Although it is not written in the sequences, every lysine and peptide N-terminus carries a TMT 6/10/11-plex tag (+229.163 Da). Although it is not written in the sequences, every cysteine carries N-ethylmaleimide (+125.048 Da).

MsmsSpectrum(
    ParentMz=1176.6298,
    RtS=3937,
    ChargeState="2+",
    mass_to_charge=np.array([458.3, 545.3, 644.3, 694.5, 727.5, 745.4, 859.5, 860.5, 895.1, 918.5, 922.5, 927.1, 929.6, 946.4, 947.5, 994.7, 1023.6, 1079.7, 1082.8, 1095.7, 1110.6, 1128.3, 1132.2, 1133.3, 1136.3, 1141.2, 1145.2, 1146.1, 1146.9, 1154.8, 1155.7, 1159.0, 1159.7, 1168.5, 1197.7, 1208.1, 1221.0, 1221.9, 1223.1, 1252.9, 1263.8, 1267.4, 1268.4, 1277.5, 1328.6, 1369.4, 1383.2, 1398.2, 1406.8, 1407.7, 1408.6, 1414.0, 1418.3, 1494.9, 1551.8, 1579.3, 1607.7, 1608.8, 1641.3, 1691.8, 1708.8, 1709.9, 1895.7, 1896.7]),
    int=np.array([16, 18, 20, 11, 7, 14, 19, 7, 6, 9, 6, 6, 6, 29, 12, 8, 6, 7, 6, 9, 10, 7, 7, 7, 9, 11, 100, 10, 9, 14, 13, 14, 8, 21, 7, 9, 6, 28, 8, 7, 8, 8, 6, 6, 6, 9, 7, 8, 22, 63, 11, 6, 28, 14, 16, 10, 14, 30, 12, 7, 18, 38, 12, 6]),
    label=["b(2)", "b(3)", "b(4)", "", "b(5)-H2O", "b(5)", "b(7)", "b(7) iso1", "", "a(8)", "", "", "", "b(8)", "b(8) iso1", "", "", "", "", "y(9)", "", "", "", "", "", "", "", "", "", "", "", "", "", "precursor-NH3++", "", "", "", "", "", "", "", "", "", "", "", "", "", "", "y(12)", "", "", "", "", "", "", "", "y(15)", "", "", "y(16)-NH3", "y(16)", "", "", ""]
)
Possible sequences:
1) VESVTGGSPLTNQYYLAAPR - fairly confident
Mods: only the fixed ones
Theoretical neutral mass: 2351.2324 Da
Error: +5.4 ppm
Intensity explained: 27%
Bond coverage: 7 of 19
Protein: All-trans-retinol 13,14-reductase (Retsat, Q64FW2)
Protein's organism: Mus musculus
Observed mass: 2351.245 Da

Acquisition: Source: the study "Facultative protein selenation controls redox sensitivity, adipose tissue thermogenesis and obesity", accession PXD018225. Derived from Mus musculus. The study developed a mass spectrometric method to detect selenium incorporated into proteins in place of sulfur, focusing on thermogenic adipose tissue in mice. It examined facultative selenocysteine incorporation at cysteine sites such as UCP1 C253 and the effect of dietary selenium supplementation. Proteins were cut into peptides with trypsin. The measurements used LTQ Orbitrap Velos as the mass spectrometer and CID for fragmentation. Fragment masses are of low resolution, good to about 0.5 m/z.